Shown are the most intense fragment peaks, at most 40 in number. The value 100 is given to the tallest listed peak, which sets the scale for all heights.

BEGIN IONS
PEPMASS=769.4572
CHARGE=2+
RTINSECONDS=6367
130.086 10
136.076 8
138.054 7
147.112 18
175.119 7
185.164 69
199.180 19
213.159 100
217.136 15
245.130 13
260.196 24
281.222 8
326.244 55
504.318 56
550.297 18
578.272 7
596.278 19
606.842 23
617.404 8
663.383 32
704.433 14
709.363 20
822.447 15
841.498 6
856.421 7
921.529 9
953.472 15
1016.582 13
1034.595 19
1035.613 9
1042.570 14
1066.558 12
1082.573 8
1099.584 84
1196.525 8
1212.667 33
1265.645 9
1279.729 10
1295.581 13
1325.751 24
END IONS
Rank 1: LVLIGSNHSLPFLK, probability 0.99
Cleavages seen: 10 of 13
Protein match: Protein transport protein Sec16A (SEC16A, O15027)
Location: 1760-1773
Protein's organism: Homo sapiens
Stretches of unproven order: L1-V2, S6-N7, P11-F12
Fragment matches:
213.159 b2
1099.584 y10
185.164 a2
504.318 y4
326.244 b3
1212.667 y11
663.383 y12++
1325.751 y12
260.196 y2
606.842 y11++
1034.595 b10
147.112 y1
550.297 y10++
1042.570 y9
704.433 y6
1016.582 b10-H2O
245.130 int PF
130.086 y1-NH3
921.529 b9
1082.573 y10-NH3
617.404 y5
841.498 y7

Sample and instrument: The specimen is from Homo sapiens. Sample details: material: retinal pigment epithelium, organelle-enriched fraction; clinical group: early AMD (Minnesota Grading System stage 2). The digestion used trypsin. MS used: Orbitrap Fusion Lumos.